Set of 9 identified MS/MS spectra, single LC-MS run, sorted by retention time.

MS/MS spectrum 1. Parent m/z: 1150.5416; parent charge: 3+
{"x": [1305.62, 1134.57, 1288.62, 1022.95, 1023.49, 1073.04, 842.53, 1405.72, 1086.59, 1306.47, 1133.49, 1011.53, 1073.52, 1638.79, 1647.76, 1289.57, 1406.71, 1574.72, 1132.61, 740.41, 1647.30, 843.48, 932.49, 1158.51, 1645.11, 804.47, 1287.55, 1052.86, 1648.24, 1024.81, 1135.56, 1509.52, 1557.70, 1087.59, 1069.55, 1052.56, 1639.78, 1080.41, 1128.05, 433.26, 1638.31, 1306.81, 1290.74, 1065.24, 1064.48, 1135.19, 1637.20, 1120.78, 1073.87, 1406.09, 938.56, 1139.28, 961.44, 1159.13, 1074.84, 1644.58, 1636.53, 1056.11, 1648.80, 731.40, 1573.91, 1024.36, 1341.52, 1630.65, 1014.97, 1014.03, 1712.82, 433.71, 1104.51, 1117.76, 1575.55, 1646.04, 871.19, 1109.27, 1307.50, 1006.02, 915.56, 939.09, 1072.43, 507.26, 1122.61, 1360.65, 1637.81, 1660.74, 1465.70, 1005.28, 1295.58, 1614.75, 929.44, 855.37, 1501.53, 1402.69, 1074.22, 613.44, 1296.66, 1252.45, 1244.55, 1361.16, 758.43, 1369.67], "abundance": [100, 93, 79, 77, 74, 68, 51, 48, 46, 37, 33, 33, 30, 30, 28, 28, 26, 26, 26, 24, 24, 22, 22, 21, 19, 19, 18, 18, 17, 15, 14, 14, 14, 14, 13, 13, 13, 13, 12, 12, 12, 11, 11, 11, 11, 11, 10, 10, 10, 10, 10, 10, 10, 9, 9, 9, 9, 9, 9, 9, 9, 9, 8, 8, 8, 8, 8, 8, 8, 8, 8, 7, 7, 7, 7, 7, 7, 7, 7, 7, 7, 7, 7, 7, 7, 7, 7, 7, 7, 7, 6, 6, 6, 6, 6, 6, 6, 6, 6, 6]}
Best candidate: [TMTpro]-QGNSLGASDGVDNTVRPGDQGSSSQPNSEER (0.99)
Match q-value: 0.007
Annotation: {"y3 or b1": 433.26, "y6": 731.40, "b5": 804.47, "b7": 932.49, "b16^2": 938.56, "y19-H2O^2": 1014.03, "y19^2": 1022.95, "b19^2": 1073.04, "y20^2": 1080.41, "b20-H2O^2": 1128.05, "b9": 1134.57, "y22^2": 1158.51, "y12": 1305.62, "y12 M+1": 1306.47, "y13-H2O": 1402.69, "b12": 1405.72, "b27^2": 1465.70, "b28^2 or y30^2": 1509.52, "y15-NH3": 1557.70, "b29^2": 1573.91, "y15": 1574.72, "y15 M+1": 1575.55, "b30^2": 1638.31, "y16-H2O": 1712.82}

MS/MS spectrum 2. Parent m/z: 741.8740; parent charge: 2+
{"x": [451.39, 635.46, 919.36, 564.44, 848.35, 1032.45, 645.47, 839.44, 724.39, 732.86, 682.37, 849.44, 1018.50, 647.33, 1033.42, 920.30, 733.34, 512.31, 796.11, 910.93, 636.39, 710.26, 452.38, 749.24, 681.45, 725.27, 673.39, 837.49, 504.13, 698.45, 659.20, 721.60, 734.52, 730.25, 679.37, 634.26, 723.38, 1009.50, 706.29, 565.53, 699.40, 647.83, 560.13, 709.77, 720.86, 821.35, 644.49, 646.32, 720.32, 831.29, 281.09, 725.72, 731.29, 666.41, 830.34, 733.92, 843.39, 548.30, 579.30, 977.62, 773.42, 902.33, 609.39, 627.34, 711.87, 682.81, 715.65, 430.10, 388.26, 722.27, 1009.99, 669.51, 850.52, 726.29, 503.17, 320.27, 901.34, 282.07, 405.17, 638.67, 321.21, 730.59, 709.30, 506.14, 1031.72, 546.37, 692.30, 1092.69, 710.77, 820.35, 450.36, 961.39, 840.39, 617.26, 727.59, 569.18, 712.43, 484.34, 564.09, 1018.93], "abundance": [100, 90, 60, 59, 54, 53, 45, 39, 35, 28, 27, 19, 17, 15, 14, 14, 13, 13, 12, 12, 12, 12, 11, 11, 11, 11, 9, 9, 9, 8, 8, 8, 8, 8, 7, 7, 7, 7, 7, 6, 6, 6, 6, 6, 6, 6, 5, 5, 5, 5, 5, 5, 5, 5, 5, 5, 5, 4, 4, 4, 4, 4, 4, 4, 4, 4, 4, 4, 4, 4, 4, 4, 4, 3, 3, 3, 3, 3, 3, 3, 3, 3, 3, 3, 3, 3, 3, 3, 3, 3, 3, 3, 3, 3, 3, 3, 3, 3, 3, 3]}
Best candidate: [Acetyl]-M[Oxidation]NSDQDVALK[TMTpro] (0.99)
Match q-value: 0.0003
Annotation: {"y1": 451.39, "y1 M+1": 452.38, "b4": 506.14, "y2-H2O": 546.37, "y2": 564.44, "y2 M+1": 565.53, "b5": 634.26, "y3": 635.46, "y3 M+1": 636.39, "y9^2": 647.33, "prec-H2O^2": 732.86, "y4": 734.52, "b6": 749.24, "b7-H2O": 830.34, "b7-NH3": 831.29, "b7": 848.35, "b7 M+1": 849.44, "b8-H2O": 901.34, "b8-NH3": 902.33, "b8": 919.36, "b8 M+1": 920.30, "y6": 977.62, "b9": 1032.45, "b9 M+1": 1033.42, "y7": 1092.69}

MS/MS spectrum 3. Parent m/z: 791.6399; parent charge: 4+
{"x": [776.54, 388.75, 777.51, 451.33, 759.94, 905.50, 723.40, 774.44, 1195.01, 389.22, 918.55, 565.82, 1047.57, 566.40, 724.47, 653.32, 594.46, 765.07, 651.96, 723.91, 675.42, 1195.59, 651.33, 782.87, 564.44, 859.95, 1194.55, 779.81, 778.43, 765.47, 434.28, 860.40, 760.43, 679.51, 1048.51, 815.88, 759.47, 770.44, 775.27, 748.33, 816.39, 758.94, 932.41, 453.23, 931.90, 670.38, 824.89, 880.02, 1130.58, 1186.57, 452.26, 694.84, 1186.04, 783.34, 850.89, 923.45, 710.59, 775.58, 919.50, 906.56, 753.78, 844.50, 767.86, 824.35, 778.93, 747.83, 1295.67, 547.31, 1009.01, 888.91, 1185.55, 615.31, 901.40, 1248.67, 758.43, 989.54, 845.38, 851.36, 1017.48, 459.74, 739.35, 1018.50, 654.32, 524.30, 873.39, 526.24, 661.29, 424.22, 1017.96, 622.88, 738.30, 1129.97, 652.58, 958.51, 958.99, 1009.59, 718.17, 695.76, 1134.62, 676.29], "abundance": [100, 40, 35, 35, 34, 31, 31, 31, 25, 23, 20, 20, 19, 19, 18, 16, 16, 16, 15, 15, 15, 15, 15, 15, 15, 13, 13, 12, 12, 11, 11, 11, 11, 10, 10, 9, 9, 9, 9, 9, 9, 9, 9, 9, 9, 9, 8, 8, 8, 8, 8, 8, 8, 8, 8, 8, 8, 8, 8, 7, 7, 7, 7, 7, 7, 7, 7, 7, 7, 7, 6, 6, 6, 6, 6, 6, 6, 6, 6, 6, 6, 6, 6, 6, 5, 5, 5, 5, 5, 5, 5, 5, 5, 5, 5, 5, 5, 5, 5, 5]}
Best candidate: [TMTpro]-ELQDGAESNGGGGGGGAGSGGGPGAEPDLK[TMTpro] (0.99)
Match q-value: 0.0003
Annotation: {"y4^2": 388.75, "b1": 434.28, "y1": 451.33, "y1 M+1": 452.26, "y2": 564.44, "y8^2": 565.82, "y9^2": 594.46, "y10^2": 622.88, "b3": 675.42, "b3 M+1": 676.29, "y3": 679.51, "y13^2": 723.40, "y14^2": 758.94, "y4": 776.54, "y4 M+1": 777.51, "y17^2": 844.50, "b17-H2O^2": 850.89, "b17^2": 859.95, "y5": 905.50, "y5 M+1": 906.56, "b6": 918.55, "b6 M+1": 919.50, "b19^2": 932.41, "b22^2": 1017.48, "b7": 1047.57, "b7 M+1": 1048.51, "b8": 1134.62, "b26^2": 1194.55, "b9": 1248.67}

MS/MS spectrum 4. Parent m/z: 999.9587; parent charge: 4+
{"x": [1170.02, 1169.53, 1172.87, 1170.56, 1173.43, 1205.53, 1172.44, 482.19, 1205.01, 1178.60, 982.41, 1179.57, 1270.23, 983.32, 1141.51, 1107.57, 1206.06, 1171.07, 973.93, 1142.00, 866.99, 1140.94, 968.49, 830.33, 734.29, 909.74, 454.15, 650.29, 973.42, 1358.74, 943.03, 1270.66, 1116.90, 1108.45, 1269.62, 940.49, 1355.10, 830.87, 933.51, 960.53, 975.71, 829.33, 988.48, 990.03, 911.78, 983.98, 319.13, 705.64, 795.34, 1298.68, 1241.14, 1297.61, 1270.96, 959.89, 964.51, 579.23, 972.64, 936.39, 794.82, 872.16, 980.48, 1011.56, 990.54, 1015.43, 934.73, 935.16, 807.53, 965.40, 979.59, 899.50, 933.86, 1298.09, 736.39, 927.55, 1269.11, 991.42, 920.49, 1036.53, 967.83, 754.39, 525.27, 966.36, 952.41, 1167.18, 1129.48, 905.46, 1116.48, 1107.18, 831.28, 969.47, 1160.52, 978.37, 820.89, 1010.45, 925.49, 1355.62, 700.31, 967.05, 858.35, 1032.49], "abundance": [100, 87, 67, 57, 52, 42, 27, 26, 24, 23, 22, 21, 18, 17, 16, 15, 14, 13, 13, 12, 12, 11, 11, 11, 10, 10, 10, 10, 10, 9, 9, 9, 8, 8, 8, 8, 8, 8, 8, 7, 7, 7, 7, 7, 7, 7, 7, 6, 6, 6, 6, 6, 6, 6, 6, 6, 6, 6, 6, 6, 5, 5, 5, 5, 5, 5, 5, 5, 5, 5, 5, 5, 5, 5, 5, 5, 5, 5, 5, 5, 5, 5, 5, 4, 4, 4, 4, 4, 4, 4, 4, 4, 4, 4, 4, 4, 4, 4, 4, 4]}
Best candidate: [Acetyl]-M[Oxidation]EYPAPATVQAADGGAAGPYSSSELLEGQEPDGVRFDR (0.90)
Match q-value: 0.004
Annotation: {"b2": 319.13, "a3": 454.15, "b3": 482.19, "b4": 579.23, "b5": 650.29, "b17^2": 830.33, "y33^3": 1116.90, "y20^2": 1141.51, "y21^2": 1170.02, "y35^3": 1172.87, "y22^2": 1205.53, "y24^2": 1269.11, "y37^3": 1270.23, "b12-H2O": 1270.66, "y26^2": 1355.10}

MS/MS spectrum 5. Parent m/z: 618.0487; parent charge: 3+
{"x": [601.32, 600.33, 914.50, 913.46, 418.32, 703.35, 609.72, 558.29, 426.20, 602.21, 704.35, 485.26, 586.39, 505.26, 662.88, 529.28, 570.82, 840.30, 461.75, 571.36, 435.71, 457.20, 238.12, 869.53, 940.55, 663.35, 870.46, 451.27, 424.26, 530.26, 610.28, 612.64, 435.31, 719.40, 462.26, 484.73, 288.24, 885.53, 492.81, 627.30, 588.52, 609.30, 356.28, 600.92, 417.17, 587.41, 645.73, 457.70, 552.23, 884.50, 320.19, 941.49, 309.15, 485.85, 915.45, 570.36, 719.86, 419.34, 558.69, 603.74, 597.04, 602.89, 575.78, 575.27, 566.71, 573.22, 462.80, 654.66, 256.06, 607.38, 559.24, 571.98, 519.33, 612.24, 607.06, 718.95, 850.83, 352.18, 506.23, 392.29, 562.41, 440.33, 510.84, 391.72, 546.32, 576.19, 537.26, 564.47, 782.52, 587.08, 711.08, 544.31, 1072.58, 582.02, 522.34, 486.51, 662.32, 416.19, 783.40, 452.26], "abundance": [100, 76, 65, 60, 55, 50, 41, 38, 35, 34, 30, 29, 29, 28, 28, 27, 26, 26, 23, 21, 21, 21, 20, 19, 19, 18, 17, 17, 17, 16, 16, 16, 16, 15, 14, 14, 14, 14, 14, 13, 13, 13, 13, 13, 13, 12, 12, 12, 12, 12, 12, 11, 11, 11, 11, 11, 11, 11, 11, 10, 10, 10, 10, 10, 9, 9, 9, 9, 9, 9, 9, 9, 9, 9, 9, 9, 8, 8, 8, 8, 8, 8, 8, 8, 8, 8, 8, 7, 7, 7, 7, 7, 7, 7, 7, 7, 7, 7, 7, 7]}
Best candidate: [TMTpro]-SIPPGLVNGLALQLR (0.90)
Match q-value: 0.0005
Annotation: {"y2": 288.24, "b1": 392.29, "y3": 416.19, "b7^2": 484.73, "b2": 505.26, "b2 M+1": 506.23, "y4": 529.28, "b9^2": 570.36, "y5": 600.33, "b11^2": 662.32, "b12^2": 718.95, "b6": 869.53, "y8": 884.50}

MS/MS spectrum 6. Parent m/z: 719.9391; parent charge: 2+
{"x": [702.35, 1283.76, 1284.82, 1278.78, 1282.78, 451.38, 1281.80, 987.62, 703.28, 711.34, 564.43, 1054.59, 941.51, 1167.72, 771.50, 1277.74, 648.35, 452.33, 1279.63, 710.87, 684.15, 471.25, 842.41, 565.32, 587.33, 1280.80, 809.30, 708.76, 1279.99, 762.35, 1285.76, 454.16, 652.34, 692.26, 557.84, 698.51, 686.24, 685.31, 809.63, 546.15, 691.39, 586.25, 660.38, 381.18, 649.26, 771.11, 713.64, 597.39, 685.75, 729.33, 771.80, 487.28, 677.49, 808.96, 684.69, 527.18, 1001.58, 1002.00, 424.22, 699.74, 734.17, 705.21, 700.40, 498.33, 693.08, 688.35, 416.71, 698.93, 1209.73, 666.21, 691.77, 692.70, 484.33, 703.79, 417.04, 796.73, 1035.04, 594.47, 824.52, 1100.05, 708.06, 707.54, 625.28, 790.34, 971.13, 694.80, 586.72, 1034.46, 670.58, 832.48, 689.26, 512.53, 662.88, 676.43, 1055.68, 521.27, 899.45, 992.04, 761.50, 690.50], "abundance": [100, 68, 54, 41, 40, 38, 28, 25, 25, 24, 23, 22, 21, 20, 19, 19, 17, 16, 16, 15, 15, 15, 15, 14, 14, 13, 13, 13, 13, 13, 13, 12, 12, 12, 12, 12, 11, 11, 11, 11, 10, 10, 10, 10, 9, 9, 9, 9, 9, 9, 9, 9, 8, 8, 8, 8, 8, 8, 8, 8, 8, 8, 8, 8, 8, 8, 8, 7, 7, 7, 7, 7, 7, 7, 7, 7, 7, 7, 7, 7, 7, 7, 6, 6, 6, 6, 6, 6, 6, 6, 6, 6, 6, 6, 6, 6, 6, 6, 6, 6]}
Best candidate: [TMTpro]-FYNLVLLPR (0.90)
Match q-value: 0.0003
Annotation: {"a1": 424.22, "b1": 452.33, "y4": 498.33, "a2": 587.33, "y5 or b2-H2O": 597.39, "prec-H2O^2": 710.87, "b3": 729.33, "b4": 842.41, "b5": 941.51, "y8": 987.62, "b6": 1054.59, "b6 M+1": 1055.68, "b7": 1167.72}

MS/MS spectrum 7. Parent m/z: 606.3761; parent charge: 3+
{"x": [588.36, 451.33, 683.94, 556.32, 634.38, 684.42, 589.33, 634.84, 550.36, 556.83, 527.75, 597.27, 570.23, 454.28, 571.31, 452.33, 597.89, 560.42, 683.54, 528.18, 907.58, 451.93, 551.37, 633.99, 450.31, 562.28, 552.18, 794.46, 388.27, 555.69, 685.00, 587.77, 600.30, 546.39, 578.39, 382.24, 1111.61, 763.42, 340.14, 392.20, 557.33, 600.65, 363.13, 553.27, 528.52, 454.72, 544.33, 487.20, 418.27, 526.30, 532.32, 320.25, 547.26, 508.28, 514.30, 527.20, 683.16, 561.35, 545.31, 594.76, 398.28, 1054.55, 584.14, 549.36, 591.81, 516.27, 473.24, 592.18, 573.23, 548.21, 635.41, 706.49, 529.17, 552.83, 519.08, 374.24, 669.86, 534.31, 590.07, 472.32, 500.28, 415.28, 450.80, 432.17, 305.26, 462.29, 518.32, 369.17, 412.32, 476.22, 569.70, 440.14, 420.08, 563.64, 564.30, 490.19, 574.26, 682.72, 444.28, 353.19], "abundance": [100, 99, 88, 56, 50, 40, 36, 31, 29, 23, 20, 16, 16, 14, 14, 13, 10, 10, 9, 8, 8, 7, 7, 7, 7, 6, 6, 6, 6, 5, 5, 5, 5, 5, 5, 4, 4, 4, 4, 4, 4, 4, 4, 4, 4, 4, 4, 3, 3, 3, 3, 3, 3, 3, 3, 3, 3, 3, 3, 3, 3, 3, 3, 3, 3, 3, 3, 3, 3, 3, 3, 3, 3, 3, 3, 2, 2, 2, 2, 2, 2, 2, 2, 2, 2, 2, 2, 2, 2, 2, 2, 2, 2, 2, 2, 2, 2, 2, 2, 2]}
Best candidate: [TMTpro]-LFTQIFGVGVK[TMTpro] (0.90)
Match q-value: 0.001
Annotation: {"b1": 418.27, "y1": 451.33, "b5^2": 454.28, "b6^2": 527.75, "y2": 550.36, "y2 M+1": 551.37, "b7^2": 556.32, "b8-H2O^2 or b8-NH3^2": 597.27, "b9^2": 634.38, "b10^2": 683.94, "y4": 706.49, "y5": 763.42, "b4": 794.46, "b5": 907.58, "b6": 1054.55, "b7": 1111.61}

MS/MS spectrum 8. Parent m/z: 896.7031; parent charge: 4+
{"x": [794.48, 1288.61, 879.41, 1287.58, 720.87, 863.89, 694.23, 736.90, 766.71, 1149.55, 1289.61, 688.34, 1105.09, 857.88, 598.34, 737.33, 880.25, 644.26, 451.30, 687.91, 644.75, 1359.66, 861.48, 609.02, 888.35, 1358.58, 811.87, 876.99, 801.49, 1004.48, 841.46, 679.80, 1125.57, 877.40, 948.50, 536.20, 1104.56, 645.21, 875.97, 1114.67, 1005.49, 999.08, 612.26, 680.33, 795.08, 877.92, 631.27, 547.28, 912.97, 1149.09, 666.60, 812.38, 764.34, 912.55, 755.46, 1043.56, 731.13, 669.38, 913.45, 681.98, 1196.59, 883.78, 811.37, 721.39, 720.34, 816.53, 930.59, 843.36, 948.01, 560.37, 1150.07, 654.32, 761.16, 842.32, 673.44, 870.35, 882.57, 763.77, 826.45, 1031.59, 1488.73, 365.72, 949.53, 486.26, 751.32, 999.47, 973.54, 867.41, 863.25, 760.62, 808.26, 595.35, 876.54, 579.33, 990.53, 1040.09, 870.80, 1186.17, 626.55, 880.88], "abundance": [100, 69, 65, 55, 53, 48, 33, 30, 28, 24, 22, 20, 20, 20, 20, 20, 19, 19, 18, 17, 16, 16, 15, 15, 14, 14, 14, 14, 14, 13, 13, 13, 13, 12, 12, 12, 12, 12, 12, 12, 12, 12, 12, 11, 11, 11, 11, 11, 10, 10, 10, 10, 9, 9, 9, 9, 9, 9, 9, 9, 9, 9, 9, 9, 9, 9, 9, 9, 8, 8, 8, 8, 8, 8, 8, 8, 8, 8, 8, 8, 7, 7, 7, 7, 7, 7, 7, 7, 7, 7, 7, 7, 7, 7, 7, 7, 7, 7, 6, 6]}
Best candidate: [TMTpro]-ALALGASTVM[Oxidation]M[Oxidation]GSLLAATTEAPGEYFFSDGIR (0.90)
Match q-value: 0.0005
Annotation: {"y5": 547.28, "b3": 560.37, "y11^2": 644.26, "b4": 673.44, "y12^2": 679.80, "y6": 694.23, "b6": 801.49, "y7": 841.46, "y7 M+1": 842.32, "b7-H2O": 870.35, "y16^2": 880.88, "b7": 888.35, "b16^2": 912.55, "b17^2": 948.01, "y8": 1004.48, "b19-H2O^2": 1040.09, "b21^2": 1149.09, "y11": 1287.58, "y12": 1358.58}

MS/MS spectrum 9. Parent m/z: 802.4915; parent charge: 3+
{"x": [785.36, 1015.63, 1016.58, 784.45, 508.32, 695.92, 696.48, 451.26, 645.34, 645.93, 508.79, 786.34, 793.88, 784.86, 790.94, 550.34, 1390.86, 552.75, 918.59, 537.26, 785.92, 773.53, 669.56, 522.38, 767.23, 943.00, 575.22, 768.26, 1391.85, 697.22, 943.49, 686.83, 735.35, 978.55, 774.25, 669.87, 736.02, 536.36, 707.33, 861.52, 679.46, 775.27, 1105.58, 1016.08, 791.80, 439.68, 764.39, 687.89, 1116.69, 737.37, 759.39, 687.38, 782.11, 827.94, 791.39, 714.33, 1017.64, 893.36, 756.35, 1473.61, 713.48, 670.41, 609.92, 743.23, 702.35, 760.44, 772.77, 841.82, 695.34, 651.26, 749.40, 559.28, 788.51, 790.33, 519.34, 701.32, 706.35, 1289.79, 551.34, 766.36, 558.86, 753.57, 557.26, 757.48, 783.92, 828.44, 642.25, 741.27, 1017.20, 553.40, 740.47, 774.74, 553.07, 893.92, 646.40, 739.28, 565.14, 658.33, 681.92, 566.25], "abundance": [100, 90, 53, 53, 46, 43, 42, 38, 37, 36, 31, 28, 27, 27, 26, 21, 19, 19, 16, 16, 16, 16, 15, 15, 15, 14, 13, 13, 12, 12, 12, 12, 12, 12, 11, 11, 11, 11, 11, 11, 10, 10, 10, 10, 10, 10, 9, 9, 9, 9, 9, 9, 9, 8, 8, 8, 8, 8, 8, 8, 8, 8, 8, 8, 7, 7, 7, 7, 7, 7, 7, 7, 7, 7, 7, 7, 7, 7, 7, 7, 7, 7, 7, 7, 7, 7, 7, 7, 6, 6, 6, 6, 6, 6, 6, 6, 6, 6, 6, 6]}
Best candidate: [TMTpro]-YLIIALLNATPGPDVVK[TMTpro] (0.99)
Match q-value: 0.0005
Annotation: {"y1": 451.26, "y7^2": 508.32, "y2": 550.34, "y2 M+1": 551.34, "a2": 553.40, "y8^2": 558.86, "b8^2": 609.92, "b9^2": 645.34, "b10^2": 695.92, "y4 or y12^2": 764.39, "y5": 861.52, "y6": 918.59, "b16^2": 978.55, "y7": 1015.63, "y8": 1116.69, "b9": 1289.79, "b10": 1390.86, "b10 M+1": 1391.85}

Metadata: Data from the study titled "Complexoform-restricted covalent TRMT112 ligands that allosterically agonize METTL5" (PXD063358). The sample is from Homo sapiens. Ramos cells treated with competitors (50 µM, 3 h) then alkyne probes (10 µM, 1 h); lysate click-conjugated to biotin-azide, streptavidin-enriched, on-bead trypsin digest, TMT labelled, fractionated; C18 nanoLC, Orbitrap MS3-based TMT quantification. Experimental condition: strain: Ramos; material: cells; extract: streptavidin enrichment of probe-labelled proteins (protein-directed ABPP); method: TMT multiplex, MS3, Orbitrap; multiplexed conditions: DMSO or competitors FWG-1A, FWG-1B, FWG-2A, FWG-2B (50 µM, 3 h) followed by alkyne probes FWG-3A, FWG-3B, FWG-4A, FWG-4B (10 µM, 1 h); fraction: 03. The enzyme used for digestion was trypsin. The method of fragmentation was CID. Fragment tolerance: 0.5 m/z.